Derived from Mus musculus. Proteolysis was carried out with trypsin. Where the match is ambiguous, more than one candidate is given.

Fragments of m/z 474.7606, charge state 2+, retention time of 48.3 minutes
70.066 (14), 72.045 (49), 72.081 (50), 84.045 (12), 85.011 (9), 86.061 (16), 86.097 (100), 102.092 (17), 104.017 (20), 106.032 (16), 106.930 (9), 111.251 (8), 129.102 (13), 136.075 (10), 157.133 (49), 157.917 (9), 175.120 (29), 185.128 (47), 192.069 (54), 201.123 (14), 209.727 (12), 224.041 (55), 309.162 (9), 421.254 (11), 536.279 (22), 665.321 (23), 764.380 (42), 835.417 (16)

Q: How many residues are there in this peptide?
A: Peptide length = 8 residues.

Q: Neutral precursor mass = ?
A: Multiplying (m/z − 1.00728) by 2 gives a neutral mass of 947.507 Da.

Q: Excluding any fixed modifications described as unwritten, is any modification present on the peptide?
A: No, none to report.

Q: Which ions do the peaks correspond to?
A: 175.120 (y(1)), 421.254 (y(3)), 536.279 (y(4)), 665.321 (y(5)), 764.380 (y(6)), 835.417 (y(7)), 185.128 (b(2)), 157.133 (a(2)), 72.081 (imm V), 84.045 (imm E-H2O), 86.097 (imm L/I)

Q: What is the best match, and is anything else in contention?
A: LAVEDFVR [0.99]

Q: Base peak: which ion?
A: The peak at m/z 86.097 is assigned to imm L/I, which represents the immonium ion of leucine or isoleucine.